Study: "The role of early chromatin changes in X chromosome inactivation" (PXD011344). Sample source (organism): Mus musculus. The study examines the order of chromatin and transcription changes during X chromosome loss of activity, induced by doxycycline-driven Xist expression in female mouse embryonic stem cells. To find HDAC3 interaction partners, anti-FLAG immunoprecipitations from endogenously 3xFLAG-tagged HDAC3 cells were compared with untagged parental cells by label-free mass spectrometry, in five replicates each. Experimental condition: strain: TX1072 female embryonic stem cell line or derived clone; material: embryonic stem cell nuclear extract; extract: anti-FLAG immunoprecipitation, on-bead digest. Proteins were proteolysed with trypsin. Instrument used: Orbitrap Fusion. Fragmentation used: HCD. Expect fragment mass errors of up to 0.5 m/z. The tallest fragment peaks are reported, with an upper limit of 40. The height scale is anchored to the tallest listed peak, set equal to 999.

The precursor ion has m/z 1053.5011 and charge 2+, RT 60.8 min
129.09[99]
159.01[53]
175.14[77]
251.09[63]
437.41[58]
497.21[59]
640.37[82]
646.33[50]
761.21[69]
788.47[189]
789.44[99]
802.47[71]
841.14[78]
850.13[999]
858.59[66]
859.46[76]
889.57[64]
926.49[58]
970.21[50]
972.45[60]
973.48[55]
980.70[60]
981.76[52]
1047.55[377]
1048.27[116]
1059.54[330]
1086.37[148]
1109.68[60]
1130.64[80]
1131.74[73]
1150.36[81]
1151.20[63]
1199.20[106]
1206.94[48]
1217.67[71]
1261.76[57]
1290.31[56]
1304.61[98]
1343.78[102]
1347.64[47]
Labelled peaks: 175.14 y1 +R, 497.21 y4 +PPQ, 788.47 y7 +PPP, 859.46 y8 +A, 1059.54 y10 +PC, 1130.64 y11 +A, 1217.67 y12 +S, 1304.61 y13 +S, 850.13 y17^2+, 802.47 b7, 889.57 b8 +S, 1047.55 b10 +SA, 841.14 y17-H2O^2+, 251.09 a2, 789.44 y7 13C, 1131.74 y11 13C
Matches:
  DYEPPSLSSAPCAPPPPPQR (90%)
Modified residues: none; Formula: C93H140N24O30S; Theoretical neutral mass: 2104.9888 Da; Precursor error: -0.5 ppm; Intensity explained: 62%; Cleavages seen: 9 of 19; Species: Mus musculus; Residues whose order the peaks leave open: D1-E3, P4-L7, P11-C12, P17-Q19